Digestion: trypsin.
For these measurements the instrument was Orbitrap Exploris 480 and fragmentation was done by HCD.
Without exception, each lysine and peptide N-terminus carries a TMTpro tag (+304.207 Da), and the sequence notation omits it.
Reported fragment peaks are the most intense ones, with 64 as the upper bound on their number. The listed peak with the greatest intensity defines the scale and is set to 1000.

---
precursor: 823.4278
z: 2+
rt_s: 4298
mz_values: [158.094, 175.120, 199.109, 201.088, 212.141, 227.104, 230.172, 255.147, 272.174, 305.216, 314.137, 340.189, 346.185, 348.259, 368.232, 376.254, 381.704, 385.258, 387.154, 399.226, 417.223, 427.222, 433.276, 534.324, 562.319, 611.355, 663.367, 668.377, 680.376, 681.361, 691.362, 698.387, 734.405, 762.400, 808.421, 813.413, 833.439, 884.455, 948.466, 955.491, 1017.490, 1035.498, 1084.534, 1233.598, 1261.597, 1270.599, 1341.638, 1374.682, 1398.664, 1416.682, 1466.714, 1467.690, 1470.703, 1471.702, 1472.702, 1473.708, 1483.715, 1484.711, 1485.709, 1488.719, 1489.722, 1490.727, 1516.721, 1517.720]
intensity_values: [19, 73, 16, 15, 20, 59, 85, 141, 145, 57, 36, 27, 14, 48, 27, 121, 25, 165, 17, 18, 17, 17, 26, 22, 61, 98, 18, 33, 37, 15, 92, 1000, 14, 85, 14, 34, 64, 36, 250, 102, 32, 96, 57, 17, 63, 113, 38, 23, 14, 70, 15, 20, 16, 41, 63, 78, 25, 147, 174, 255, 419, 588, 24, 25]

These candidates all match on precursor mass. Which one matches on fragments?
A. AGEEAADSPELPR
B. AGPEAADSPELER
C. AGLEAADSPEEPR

Best fit: A
In terms of matched b and y ions, the counts are 20 for A, 5 for B and 7 for C.

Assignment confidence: 0.99
Interpreted peaks: 175.120 [y1]; 272.174 [y2]; 385.258 [y3]; 611.355 [y5]; 698.387 [y6]; 813.413 [y7]; 884.455 [y8]; 955.491 [y9]; 1084.534 [y10]; 1270.599 [y12]; 376.254 [b1]; 433.276 [b2]; 562.319 [b3]; 691.362 [b4]; 762.400 [b5]; 833.439 [b6]; 948.466 [b7]; 1035.498 [b8]; 1261.597 [b10]; 1374.682 [b11]; 158.094 [y1-NH3]; 255.147 [y2-NH3]; 368.232 [y3-NH3]; 680.376 [y6-H2O]; 681.361 [y6-NH3]; 1017.490 [b8-H2O]; 348.259 [a1]; 534.324 [a3]; 663.367 [a4]; 734.405 [a5]; 1233.598 [a10]; 199.109 [int. PE-CO]; 201.088 [int. EA]; 227.104 [int. PE]; 314.137 [int. SPE]; 340.189 [int. PEL]; 387.154 [int. GEEA]; 427.222 [int. SPEL]; 305.216 [tag ion]